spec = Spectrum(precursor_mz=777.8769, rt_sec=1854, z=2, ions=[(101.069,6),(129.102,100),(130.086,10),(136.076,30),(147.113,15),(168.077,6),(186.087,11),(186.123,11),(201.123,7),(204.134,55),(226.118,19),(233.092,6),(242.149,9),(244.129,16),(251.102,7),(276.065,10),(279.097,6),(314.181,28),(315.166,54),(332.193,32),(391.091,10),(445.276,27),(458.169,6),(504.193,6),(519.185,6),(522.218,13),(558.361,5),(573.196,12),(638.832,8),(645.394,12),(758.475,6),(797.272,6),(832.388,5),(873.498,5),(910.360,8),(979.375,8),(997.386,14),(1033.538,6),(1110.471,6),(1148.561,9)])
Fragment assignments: y1-H2O 129.102, y2 204.134, y3-NH3 315.166, y3 332.193, Imm-Y 136.076, y3-H2O 314.181, y4 445.276, internal-DK 244.129, y1 147.113, b8 997.386, b4 522.218, y6 645.394, y2-H2O 186.123, internal-QG 186.087, internal-DC(cam)D 391.091, internal-DC(cam) 276.065, y1-NH3 130.086, y10 1148.561, internal-IQ 242.149, b8-H2O 979.375, y11++ 638.832, b7 910.360, a2 251.102, internal-LS 201.123, b6 797.272, b2 279.097, y7 758.475, internal-DKDC(cam) 519.185, b9 1110.471, y9 1033.538, y8 873.498, y5 558.361
Putative peptide: YDKDC(cam)DLSIIQGK - 99%
PTMs: carbamidomethylation on C5
Molecular formula: C66H107N17O24S
Monoisotopic mass: 1553.7396 Da
Precursor error: -0.2 ppm
Matched intensity: 89%
Bond coverage: 11 of 12
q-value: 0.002
Termini: one end was not made by the enzyme
Residues the ladder does not order: Y1-D2

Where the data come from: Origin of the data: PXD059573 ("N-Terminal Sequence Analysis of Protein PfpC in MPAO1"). The sample was sourced from Pseudomonas aeruginosa PAO1. Protein digestion was performed with chymotrypsin. The instrument in this experiment was Q Exactive HF.